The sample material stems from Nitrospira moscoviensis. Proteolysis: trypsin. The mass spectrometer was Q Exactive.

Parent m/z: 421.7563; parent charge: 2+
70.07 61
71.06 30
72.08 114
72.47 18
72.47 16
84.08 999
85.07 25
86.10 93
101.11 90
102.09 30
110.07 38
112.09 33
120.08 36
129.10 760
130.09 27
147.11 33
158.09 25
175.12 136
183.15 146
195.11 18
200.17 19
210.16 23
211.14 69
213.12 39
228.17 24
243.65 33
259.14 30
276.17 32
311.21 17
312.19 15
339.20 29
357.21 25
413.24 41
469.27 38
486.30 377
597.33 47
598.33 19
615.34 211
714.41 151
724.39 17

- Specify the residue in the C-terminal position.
  Arginine, R.

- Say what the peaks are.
  70.07 [immonium P] | 72.08 [immonium V] | 84.08 [immonium K-NH3] | 86.10 [immonium L/I] | 101.11 [a(1)] | 112.09 [immonium R-NH3] | 158.09 [y(1)-NH3] | 175.12 [y(1)] | 200.17 [a(2)] | 210.16 [b(2)-H2O] | 211.14 [b(2)-NH3] | 228.17 [b(2)] | 243.65 [y(4)(2+)] | 259.14 [y(2)-NH3] | 276.17 [y(2)] | 312.19 [internal PLT] | 339.20 [b(3)-H2O] | 357.21 [b(3)] | 413.24 [p-NH3(2+)] | 469.27 [y(4)-NH3] | 486.30 [y(4)] | 597.33 [y(5)-H2O] | 615.34 [y(5)] | 714.41 [y(6)]

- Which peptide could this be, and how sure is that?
  KVEPLTR, 99%

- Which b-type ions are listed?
  b2 and b3.

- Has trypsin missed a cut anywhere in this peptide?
  Missed cleavages: 1; C-terminal to K1.

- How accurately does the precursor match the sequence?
  Referenced to the computed m/z of 421.7584, the error is -4.9 ppm.